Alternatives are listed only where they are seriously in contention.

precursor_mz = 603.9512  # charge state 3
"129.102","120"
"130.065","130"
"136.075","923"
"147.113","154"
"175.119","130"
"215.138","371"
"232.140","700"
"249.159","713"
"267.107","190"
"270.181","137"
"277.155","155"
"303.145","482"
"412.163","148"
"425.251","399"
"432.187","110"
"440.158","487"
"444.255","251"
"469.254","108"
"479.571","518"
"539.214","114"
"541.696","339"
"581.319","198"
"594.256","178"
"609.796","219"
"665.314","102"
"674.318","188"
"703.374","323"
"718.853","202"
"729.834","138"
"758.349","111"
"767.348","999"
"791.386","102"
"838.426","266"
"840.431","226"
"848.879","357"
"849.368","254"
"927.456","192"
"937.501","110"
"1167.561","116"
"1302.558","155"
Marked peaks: y1 = 175.119; y2 = 232.140; y7 = 703.374; y8 = 840.431; y9 = 927.456; y12²⁺ = 609.796; y13²⁺ = 674.318; y15²⁺ = 767.348; y16²⁺ = 848.879; b2 = 277.155; y13-H2O²⁺ = 665.314; y14-H2O²⁺ = 729.834; y15-H2O²⁺ = 758.349; a2 = 249.159; Y immonium = 136.075
Candidate: IYGEEGSFSHGSVIDGR
How sure: 99%
Modified residues: none
Error: -0.6 ppm
Explained intensity: 49%
Protein match: Disintegrin and metalloproteinase domain-containing protein 10 (ADAM10, O14672)
Neutral mass: 1808.832 Da
Order taken from the database: G3-E4, G6-F8, G11-D15

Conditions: Source organism: Homo sapiens. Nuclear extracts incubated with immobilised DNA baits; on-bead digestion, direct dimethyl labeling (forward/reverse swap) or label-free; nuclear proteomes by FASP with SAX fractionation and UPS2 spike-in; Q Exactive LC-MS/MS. Method used for fragmentation: HCD.